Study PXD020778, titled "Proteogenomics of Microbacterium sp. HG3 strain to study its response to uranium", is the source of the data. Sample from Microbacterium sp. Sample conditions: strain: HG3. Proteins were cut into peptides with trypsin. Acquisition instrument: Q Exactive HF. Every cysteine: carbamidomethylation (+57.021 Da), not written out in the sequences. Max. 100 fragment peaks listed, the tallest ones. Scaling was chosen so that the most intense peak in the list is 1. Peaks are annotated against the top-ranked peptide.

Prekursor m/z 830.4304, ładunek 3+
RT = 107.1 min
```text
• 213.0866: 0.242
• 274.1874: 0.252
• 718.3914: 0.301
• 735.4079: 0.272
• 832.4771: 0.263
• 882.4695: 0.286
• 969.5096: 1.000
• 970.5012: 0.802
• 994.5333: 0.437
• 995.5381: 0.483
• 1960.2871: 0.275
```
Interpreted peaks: y6 (735.4079), y7 +F (882.4695), y8 +S (969.5096), b7 (718.3914), b9 +LY (994.5333), internal PD (213.0866), b9 iso1 (995.5381)
Best candidate: KSVGQAFLYPDNSLSFVDNFLK
Certainty: 0.60
Close rivals: none of these - 0.40